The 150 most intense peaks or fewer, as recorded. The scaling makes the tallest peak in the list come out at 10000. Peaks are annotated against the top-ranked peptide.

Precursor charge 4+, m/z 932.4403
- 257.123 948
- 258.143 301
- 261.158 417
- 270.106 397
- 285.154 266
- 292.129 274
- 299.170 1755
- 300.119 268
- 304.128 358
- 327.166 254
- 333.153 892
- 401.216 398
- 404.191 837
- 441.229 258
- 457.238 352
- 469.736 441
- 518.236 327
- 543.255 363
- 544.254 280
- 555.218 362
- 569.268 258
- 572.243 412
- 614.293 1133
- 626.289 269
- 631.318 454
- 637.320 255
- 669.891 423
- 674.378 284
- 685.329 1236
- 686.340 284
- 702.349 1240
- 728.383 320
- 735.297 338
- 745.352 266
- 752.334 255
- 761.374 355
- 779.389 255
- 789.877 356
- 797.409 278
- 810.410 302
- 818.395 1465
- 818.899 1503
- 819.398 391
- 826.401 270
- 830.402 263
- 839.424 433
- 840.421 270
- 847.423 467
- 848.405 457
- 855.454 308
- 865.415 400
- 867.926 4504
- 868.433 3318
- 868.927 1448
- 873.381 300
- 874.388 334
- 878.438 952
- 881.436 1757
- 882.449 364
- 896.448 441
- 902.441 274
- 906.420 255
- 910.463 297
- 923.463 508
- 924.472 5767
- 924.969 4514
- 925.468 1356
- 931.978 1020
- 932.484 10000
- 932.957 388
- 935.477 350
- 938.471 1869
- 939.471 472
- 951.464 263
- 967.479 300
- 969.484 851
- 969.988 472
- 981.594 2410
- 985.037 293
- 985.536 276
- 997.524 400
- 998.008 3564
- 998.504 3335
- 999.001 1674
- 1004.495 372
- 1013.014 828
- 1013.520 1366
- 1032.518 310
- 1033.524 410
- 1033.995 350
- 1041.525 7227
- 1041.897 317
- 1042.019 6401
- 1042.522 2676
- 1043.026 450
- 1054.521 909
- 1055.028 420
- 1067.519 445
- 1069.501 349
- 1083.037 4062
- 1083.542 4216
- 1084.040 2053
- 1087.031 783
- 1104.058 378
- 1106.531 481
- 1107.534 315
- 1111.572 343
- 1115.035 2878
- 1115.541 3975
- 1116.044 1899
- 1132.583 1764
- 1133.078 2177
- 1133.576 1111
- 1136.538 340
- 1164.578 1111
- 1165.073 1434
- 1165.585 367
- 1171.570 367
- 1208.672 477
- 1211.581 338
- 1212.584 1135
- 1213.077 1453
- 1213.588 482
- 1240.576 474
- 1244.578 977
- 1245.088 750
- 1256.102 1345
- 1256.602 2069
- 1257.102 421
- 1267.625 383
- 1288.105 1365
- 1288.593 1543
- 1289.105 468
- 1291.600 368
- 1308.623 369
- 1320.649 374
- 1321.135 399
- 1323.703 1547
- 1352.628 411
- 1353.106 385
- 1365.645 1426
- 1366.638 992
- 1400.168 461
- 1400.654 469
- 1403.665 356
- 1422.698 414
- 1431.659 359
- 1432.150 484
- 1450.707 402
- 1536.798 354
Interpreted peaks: int(NAA) 257.12; int(FI) 261.16; int(AYG) 292.13; b(3) 299.17; int(NAF) 333.15; int(AFNA) 404.19; y(3)-NH3 457.24; y(7)²⁺ 469.74; b(5)-NH3 543.26; b(6)-NH3 614.29; y(10)-NH3²⁺ 626.29; b(6) 631.32; y(4) 637.32; b(7)-NH3 685.33; b(7) 702.35; y(12)²⁺ 761.37; y(13)²⁺ 818.40; y(13)²⁺+i 818.90; y(13)²⁺+2i 819.40; b(8)-H2O 847.42; b(8)-NH3 848.41; b(8) 865.42; y(14)²⁺ 867.93; y(14)²⁺+i 868.43; y(14)²⁺+2i 868.93; y(15)²⁺ 924.47; y(15)²⁺+i 924.97; y(15)²⁺+2i 925.47; y(7) 938.47; y(7)+i 939.47; y(16)²⁺ 998.01; y(16)²⁺+i 998.50; y(16)²⁺+2i 999.00; y(17)-H2O²⁺ 1032.52; y(17)²⁺ 1041.53; y(17)²⁺+i 1042.02; y(17)²⁺+2i 1042.52; y(17)²⁺+3i 1043.03; y(8) 1067.52; y(18)-CH4SO²⁺ 1083.04; y(18)-CH4SO²⁺+i 1083.54; y(18)-CH4SO²⁺+2i 1084.04; y(18)-NH3²⁺ 1106.53; y(18)²⁺ 1115.04; y(18)²⁺+i 1115.54; y(18)²⁺+2i 1116.04; y(19)²⁺ 1164.58; y(19)²⁺+i 1165.07; y(19)²⁺+2i 1165.59; y(20)-CH4SO²⁺ 1212.58; y(20)-CH4SO²⁺+i 1213.08; y(20)-CH4SO²⁺+2i 1213.59; y(20)²⁺ 1244.58; y(20)²⁺+i 1245.09; y(21)-CH4SO²⁺ 1256.10; y(21)-CH4SO²⁺+i 1256.60; y(21)-CH4SO²⁺+2i 1257.10; y(21)²⁺ 1288.11; y(22)²⁺ 1352.63; y(11) 1365.65; y(11)+i 1366.64; y(24)²⁺ 1431.66; y(24)²⁺+i 1432.15
Top hit: INAFNAAYGTESC[Carbamidomethyl]VM[Oxidation]SFIVNRPSNEPGFYLE[Carbamidomethyl]R 65%

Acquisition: Origin (species): Phaeodactylum tricornutum. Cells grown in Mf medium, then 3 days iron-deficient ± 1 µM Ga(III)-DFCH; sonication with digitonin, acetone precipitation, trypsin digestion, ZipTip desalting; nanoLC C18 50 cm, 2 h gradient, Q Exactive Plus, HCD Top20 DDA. Sample details: material: cells. Proteins were cut into peptides with trypsin. The instrument in this experiment was Q Exactive Plus.